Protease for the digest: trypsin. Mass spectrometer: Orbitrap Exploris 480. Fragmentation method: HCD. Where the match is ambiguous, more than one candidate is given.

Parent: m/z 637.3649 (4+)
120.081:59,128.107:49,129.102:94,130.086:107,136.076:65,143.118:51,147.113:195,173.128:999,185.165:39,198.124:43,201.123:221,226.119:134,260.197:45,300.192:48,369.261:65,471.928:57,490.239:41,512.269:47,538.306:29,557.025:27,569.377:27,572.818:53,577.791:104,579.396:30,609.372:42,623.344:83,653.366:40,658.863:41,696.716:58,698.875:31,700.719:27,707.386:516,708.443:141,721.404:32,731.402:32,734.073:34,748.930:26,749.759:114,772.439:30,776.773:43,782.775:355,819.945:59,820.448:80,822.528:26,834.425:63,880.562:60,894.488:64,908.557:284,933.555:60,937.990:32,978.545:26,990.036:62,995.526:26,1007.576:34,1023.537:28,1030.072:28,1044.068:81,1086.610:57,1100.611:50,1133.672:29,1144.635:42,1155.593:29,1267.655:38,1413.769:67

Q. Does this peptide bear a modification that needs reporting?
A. The answer is no.

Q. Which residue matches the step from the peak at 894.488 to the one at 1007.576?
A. Subtraction gives 113.088, which matches the residue mass of leucine or isoleucine (L/I) (113.084).

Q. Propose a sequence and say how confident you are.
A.
1. SIVIRPLEPQPATHLAREFMIK: 99%

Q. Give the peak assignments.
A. y1 147.113 | y2 260.197 | y4 538.306 | y7 894.488 | y8 1007.576 | y9 1144.635 | y9(2+) 572.818 | y10(2+) 623.344 | y11(2+) 658.863 | y12 1413.769 | y12(2+) 707.386 | y12(3+) 471.928 | y14(2+) 819.945 | y19(3+) 749.759 | y20(3+) 782.775 | b2 201.123 | b3 300.192 | b5 569.377 | b8 908.557 | b10 1133.672 | y1-H2O 129.102 | y1-NH3 130.086 | y12-NH3(2+) 698.875 | a2 173.128 | a8 880.562 | PQ-CO internal 198.124 | PQ internal 226.119 | VIR internal 369.261 | imm(F) 120.081 | y14(2+)+i 820.448

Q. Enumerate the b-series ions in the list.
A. b2, b3, b5, b8 and b10.